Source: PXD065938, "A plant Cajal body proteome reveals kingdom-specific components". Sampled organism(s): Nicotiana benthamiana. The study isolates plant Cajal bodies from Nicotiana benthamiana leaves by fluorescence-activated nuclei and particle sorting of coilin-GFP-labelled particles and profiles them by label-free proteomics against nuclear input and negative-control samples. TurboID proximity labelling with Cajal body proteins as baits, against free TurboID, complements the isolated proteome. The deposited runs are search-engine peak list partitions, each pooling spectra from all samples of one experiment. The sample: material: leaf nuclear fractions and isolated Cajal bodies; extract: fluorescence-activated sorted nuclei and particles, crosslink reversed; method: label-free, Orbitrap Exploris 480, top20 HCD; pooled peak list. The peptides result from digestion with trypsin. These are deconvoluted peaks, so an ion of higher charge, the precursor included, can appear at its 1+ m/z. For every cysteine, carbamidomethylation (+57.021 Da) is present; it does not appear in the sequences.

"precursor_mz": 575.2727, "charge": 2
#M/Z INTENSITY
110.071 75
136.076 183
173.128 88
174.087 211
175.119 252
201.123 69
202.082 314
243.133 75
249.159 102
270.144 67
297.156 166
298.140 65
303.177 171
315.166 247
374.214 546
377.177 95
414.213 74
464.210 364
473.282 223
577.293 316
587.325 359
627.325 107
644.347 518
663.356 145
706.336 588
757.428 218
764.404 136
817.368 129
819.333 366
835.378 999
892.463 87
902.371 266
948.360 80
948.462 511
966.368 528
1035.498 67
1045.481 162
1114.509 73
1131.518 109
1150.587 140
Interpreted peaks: 835.378: y7; 706.336: y6; 948.462: y8; 464.210: y4; 577.293: y5; 202.082: b2; 175.119: y1; 315.166: b3; 174.087: a2; 297.156: b3-H2O; 817.368: y7-H2O; 377.177: y3; 173.128: internal-SL-CO; 243.133: internal-LE; 201.123: internal-SL; 1035.498: y9; 298.140: b3-NH3
What it could be:
  NSLEELSSDR [99%]
Elemental formula: C45H76N14O21; Calculated monoisotopic mass: 1148.5309 Da; Precursor mass error: -0.1 ppm; Backbone bonds with an ion: 8 of 9